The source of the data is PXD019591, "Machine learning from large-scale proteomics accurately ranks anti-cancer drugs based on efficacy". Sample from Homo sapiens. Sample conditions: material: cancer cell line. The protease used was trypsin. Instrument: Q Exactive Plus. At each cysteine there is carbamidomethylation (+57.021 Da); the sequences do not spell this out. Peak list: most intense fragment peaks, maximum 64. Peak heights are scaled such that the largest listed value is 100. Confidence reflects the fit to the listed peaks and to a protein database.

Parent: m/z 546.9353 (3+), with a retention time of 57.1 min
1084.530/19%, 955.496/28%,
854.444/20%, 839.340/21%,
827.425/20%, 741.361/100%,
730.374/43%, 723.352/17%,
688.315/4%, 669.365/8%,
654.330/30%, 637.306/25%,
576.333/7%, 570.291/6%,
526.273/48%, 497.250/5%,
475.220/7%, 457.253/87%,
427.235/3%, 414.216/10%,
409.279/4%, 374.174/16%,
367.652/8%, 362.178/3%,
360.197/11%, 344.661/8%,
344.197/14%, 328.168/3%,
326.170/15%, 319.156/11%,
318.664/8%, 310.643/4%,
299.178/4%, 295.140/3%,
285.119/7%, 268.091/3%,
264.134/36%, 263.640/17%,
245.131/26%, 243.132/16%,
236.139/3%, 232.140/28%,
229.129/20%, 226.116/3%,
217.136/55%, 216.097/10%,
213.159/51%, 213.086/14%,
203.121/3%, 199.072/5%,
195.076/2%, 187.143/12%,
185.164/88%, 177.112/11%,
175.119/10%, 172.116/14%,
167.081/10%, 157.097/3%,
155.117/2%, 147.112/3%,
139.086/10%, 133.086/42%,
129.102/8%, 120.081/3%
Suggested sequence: LVMLETLSQS(ph)PQGR
Probability: 99%
Matched intensity: 65%
Bonds covered: 7 of 13
Protein's organism: Homo sapiens
Measured neutral mass: 1637.784 Da
Cleavage: one end was not made by the enzyme
Labelled peaks: [(175.119, "y1"), (232.140, "y2"), (360.197, "y3"), (457.253, "y4"), (229.129, "y4++"), (839.340, "y7"), (213.159, "b2"), (344.197, "b3"), (526.273, "y5-H3PO4"), (263.640, "y5-H3PO4++"), (654.330, "y6-H3PO4"), (367.652, "y6-H2O++"), (741.361, "y7-H3PO4"), (854.444, "y8-H3PO4"), (955.496, "y9-H3PO4"), (1084.530, "y10-H3PO4"), (669.365, "b6-H2O"), (185.164, "a2"), (216.097, "int. SQ"), (217.136, "int. ML-CO"), (226.116, "int. PQ"), (243.132, "int. LE"), (245.131, "int. ML"), (374.174, "int. MLE"), (475.220, "int. MLET")]